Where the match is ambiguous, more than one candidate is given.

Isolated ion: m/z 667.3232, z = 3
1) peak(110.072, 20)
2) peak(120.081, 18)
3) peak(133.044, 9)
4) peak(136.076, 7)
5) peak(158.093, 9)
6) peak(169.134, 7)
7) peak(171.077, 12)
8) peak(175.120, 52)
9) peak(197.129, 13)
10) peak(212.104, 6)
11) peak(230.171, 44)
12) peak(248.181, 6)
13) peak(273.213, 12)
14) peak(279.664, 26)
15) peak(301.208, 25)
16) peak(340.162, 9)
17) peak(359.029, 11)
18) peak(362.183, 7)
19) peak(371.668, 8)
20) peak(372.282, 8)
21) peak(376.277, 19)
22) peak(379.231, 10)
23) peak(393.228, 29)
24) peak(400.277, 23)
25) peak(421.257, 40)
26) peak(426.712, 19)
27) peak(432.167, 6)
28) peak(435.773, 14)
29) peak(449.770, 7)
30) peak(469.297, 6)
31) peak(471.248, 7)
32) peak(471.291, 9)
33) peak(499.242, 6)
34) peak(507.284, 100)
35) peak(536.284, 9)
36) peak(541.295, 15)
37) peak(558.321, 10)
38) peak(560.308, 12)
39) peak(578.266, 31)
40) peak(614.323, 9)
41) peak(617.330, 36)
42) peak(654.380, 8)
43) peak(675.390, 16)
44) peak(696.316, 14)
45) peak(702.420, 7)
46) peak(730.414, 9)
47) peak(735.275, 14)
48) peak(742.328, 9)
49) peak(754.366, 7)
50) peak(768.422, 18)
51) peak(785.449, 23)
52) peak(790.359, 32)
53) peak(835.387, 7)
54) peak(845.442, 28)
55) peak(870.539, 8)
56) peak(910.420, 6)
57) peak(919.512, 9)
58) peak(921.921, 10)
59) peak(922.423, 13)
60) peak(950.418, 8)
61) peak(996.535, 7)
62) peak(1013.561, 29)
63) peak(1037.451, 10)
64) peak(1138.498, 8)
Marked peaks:
175.120	y1 +R
421.257	y3 +FV
536.284	y4 +D
696.316	y5 +C[Carbamidomethyl]
426.712	y6^2 +R
578.266	y9^2 +TSD
301.208	b1 +[TMT6plex]-A
400.277	b2 +V
560.308	b3 +C[Carbamidomethyl]
617.330	b4 +G
730.414	b5 +L
845.442	b6 +N[Deamidated]
790.359	b12^2
158.093	y1-NH3
835.387	y6-NH3
950.418	y7-NH3
1037.451	y8-NH3
1138.498	y9-NH3
273.213	a1
372.282	a2
702.420	a5
432.167	int(DRC[Carbamidomethyl])
120.081	Imm-F
133.044	Imm-C(cam)
230.171	cleaved tag
Best match: [TMT6plex]-AVC[Carbamidomethyl]GLN[Deamidated]TSDRC[Carbamidomethyl]DFVR (99%)
Chemical formula: C79[13C]4H135N24[15N]O28S2; Calculated mass: 1998.9454 Da; Precursor mass error: +1.2 ppm; Cleavages seen: 11 of 14; From protein: Mitochondrial sodium/calcium exchanger protein (Slc8b1, Q925Q3); Protein positions: 55-69; Neutral mass: 1998.948 Da

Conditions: Sample origin: Mus musculus. Recorded for this sample: strain: C57BL/6J; material: pancreatic islets.